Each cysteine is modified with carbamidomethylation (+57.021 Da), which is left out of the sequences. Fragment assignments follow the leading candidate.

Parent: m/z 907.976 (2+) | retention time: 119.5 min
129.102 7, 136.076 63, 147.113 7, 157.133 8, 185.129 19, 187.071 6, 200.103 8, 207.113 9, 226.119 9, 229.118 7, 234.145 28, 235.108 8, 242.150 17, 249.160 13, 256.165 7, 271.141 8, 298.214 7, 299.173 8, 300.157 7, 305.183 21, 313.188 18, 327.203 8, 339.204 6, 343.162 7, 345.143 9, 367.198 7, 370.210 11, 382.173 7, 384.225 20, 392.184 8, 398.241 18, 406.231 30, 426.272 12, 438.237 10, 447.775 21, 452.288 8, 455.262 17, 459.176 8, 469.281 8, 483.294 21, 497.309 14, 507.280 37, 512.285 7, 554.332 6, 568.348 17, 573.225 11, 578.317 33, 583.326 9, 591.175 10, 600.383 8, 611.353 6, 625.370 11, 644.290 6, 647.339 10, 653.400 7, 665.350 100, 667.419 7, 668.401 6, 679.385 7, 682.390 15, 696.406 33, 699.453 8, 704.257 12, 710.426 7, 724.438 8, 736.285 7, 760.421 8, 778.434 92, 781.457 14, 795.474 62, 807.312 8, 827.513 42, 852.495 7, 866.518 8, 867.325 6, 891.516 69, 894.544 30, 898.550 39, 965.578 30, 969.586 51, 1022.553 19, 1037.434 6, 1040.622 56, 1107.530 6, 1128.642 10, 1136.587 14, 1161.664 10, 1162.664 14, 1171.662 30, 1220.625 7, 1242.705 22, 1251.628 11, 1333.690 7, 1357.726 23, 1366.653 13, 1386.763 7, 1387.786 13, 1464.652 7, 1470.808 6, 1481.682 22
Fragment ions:
600.383,y6
699.453,y7 +V
827.513,y9 +GA
898.550,y10 +A
969.586,y11 +A
1040.622,y12 +A
1171.662,y13 +M
1242.705,y14 +A
1357.726,y15 +D
1470.808,y16 +L
345.143,b4
644.290,b7 +LDA
What it could be:
- SAGELDAMAAAGAVVAAALR 0.99
Mods: none
Formula: C76H131N23O26S
Intensity explained: 18%
Cleavages seen: 10 of 19
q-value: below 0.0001
Source protein: Methionine aminopeptidase 1 (map-1, P9WK21)
Position in protein: 17-36
Neutral mass: 1813.937 Da

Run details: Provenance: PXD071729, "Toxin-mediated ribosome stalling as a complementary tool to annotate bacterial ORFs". Biological source: Mycobacterium tuberculosis H37Rv. Protease: trypsin. Instrument: Orbitrap Eclipse.